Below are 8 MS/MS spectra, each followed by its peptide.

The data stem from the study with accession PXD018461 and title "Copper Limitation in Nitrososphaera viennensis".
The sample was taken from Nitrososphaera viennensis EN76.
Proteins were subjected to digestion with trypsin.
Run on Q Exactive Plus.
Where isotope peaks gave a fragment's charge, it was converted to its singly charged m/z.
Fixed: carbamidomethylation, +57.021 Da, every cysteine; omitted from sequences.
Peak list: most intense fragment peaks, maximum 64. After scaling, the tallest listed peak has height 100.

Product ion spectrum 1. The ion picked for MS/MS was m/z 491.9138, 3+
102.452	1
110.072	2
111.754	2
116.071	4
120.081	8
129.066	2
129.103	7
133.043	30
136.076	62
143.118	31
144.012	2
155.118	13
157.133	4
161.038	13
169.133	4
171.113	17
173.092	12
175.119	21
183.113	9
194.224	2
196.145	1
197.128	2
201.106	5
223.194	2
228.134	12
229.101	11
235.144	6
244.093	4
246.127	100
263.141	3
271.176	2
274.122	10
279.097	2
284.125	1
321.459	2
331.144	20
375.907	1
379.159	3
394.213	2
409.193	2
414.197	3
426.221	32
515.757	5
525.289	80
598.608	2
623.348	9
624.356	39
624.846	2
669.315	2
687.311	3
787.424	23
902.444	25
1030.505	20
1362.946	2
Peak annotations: 175.119 y1; 426.221 y3; 525.289 y4; 624.356 y5; 787.424 y6; 394.213 y6 2+; 902.444 y7; 1030.505 y9; 515.757 y9 2+; 274.122 b2; 331.144 b3; 687.311 b7; 409.193 y3-NH3; 133.043 a1; 246.127 a2; 129.066 int GA; 143.118 int LG-CO; 171.113 int LG; 228.134 int GLG; 235.144 int YV-CO; 244.093 int GAD; 263.141 int YV; 279.097 int DY; 110.072 immonium H; 136.076 immonium Y
Peptide call: CLGLGADYVVNHR
Conf.: 99%
Modifications: only the fixed ones | Share of listed intensity explained: 81% | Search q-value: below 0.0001 | From protein: Putative NAD-dependent alcohol dehydrogenase (adh4, A0A060HUC6) | Species: Nitrososphaera viennensis

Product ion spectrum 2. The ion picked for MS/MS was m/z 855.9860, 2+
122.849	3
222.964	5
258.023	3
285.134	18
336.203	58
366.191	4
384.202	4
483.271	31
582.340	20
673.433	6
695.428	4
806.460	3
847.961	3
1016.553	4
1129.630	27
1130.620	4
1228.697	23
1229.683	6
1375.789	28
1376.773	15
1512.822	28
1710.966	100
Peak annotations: 673.433 y6; 1016.553 y9; 1129.630 y10; 1228.697 y11; 1375.789 y12; 1512.822 y13; 806.460 y14 2+; 336.203 b3; 483.271 b4; 582.340 b5; 695.428 b6; 1710.966 precursor; 285.134 int HF; 384.202 int VHF
Peptide call: VVHFVLNNDRLTGVK
Conf.: 99%
Modifications: none | Share of listed intensity explained: 89% | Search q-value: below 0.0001 | From protein: Uncharacterized protein (NVIE_014240, A0A060HGA7) | Species: Nitrososphaera viennensis

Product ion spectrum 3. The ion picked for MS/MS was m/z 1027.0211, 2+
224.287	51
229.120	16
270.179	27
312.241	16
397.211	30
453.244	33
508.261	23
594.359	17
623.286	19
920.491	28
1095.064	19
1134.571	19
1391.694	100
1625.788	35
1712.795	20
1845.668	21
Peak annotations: 508.261 y4; 623.286 y5; 920.491 y8; 1134.571 y10; 1391.694 y13; 1625.788 y15; 1712.795 y16; 270.179 b3
Peptide call: VGLASSFGAEDVAIIDMMVK
Conf.: 90%
Modifications: none | Share of listed intensity explained: 57% | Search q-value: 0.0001 | From protein: Adenosine 5'-phosphosulfate reductase (NVIE_012560, A0A060HFV9) | Species: Nitrososphaera viennensis

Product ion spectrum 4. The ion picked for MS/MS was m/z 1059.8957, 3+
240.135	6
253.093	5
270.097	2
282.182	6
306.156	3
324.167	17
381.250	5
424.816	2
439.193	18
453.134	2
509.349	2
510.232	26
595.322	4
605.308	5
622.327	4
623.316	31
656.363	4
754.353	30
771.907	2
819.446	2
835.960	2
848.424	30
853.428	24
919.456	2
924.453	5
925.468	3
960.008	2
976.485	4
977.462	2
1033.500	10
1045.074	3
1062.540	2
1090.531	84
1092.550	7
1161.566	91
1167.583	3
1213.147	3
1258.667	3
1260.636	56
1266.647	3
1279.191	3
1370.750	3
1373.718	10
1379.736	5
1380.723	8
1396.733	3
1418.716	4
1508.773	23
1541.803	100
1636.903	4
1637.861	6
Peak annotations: 622.327 y6; 848.424 y8; 919.456 y9; 976.485 y10; 1033.500 y11; 1090.531 y12; 1161.566 y13; 1260.636 y14; 1373.718 y15; 1541.803 y17; 324.167 b3; 439.193 b4; 510.232 b5; 623.316 b6; 754.353 b7; 853.428 b8; 924.453 b9; 1167.583 b11; 1266.647 b12; 1379.736 b13; 1508.773 b14; 306.156 b3-H2O; 605.308 b6-H2O; 595.322 a6; 253.093 int HD; 282.182 int PAI; 381.250 int PAIV
Peptide call: SVHDALMVAKDVLEKPAIVAGGGAPEAYAAAR
Conf.: 99%
Modifications: none | Share of listed intensity explained: 88% | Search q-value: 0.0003 | From protein: Archaeal thermosome (thsA, A0A060HVX6) | Species: Nitrososphaera viennensis

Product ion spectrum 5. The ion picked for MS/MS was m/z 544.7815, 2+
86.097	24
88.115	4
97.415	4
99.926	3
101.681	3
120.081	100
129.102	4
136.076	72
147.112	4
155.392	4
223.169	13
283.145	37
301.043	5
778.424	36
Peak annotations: 147.112 y1; 778.424 y7; 129.102 y1-H2O; 283.145 a2; 86.097 immonium L/I; 120.081 immonium F; 136.076 immonium Y
Peptide call: FYGALFGWK
Conf.: 90%
Modifications: none | Share of listed intensity explained: 89% | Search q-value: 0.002 | From protein: Glyoxalase/Bleomycin resistance-like N-terminal domain-containing protein (NVIE_015480, A0A060HRG7) | Species: Nitrososphaera viennensis

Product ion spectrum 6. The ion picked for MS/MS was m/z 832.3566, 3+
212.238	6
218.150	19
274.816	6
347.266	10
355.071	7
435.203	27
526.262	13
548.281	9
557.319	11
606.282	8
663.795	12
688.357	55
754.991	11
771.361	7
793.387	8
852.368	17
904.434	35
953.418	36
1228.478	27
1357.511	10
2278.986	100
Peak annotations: 218.150 y2; 435.203 y4; 548.281 y5; 793.387 y8; 953.418 y9; 1228.478 y11; 1357.511 y12; 2278.986 y20; 904.434 b8; 557.319 int PGRFV; 688.357 int PGRFVM
Peptide call: TDPGRFVMPHECDCGSTLGCAK
Conf.: 90%
Modifications: only the fixed ones | Share of listed intensity explained: 78% | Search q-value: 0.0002 | From protein: DNA-directed RNA polymerase subunit Rpo3 (rpoD, A0A060HFP5) | Species: Nitrososphaera viennensis

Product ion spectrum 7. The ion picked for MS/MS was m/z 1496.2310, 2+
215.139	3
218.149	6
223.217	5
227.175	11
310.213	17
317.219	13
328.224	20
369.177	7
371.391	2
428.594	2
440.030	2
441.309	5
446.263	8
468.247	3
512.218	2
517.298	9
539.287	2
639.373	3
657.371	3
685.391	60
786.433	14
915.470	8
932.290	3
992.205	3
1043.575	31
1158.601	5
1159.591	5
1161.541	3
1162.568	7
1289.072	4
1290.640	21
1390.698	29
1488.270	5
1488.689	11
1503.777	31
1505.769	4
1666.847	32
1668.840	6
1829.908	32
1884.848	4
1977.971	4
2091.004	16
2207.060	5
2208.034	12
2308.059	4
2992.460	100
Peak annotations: 218.149 y2; 317.219 y3; 446.263 y4; 517.298 y5; 685.391 y7; 915.470 y9; 1043.575 y10; 1158.601 y11; 1390.698 y13; 1503.777 y14; 1666.847 y15; 1829.908 y16; 2091.004 y18; 227.175 b2; 328.224 b3; 441.309 b4; 786.433 b7; 1162.568 b10; 1488.689 b12; 310.213 b3-H2O; 639.373 b6-H2O; 215.139 int LT; 369.177 int PAAE; 468.247 int PAAEV; 539.287 int PAAEVA
Peptide call: ILTLTDEDNFYYLTMDKETPAAEVAK
Conf.: 99%
Modifications: none | Share of listed intensity explained: 66% | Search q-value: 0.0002 | From protein: Uncharacterized protein (NVIE_016450, A0A060HRW0) | Species: Nitrososphaera viennensis

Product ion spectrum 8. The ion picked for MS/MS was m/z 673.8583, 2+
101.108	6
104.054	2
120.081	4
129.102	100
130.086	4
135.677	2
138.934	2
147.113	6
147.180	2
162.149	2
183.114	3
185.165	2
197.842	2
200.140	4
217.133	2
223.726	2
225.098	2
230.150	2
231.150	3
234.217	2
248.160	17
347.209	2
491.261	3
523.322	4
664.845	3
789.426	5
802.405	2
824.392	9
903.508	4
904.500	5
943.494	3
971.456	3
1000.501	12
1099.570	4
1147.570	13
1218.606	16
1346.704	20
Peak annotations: 147.113 y1; 248.160 y2; 523.322 y4; 943.494 y8; 1000.501 y9; 1147.570 y10; 1218.606 y11; 200.140 b2; 347.209 b3; 491.261 b5; 824.392 b8; 971.456 b9; 1099.570 b10; 129.102 y1-H2O; 130.086 y1-NH3; 230.150 y2-H2O; 183.114 b2-NH3; 101.108 a1; 664.845 precursor-H2O 2+; 1346.704 precursor; 120.081 immonium F
Peptide call: KAFGSFADFKTK
Conf.: 99%
Modifications: none | Share of listed intensity explained: 85% | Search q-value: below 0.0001 | From protein: Superoxide dismutase (sodA, A0A060HP82) | Species: Nitrososphaera viennensis